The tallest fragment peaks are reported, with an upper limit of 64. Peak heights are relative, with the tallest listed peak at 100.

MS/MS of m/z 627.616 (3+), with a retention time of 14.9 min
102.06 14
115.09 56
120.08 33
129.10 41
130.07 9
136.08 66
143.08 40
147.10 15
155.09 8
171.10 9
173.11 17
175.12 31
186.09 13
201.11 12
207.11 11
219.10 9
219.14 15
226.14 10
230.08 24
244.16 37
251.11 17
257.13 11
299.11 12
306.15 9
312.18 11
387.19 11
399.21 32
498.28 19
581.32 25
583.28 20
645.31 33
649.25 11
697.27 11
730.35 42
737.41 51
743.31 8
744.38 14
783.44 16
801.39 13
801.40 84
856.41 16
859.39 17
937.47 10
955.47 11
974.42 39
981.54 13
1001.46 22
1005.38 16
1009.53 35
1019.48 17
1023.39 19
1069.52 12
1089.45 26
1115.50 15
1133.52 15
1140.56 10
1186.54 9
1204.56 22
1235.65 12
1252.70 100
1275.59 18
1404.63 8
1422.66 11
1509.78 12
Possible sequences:
1) AANDSFAANW[+31.9898]GVM[+15.9949]VSHR, probability 90%
Mods: dioxidation on W10 and oxidation on M13
Monoisotopic mass: 1879.8271 Da
Backbone bonds with an ion: 13 of 16
Neutral mass: 1879.826 Da
Residues whose order the peaks leave open: D4-S5, H16-R17
Fragment assignments:
115.09  a(2)
143.08  b(2)
257.13  b(3)
306.15  internal SFA
312.18  y(2)
399.21  y(3)
498.28  y(4)
581.32  y(5)-CH4SO
645.31  y(5)
737.41  y(7)-CH4SO
744.38  y(6)
801.40  y(7)
955.47  y(8)-CH4SO
1001.46  y(8)-H2O
1019.48  y(8)
1069.52  y(9)-CH4SO
1115.50  y(9)-H2O
1133.52  y(9)
1140.56  y(10)-CH4SO
1186.54  y(10)-H2O
1204.56  y(10)
1275.59  y(11)
1422.66  y(12)

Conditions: enzyme=trypsin.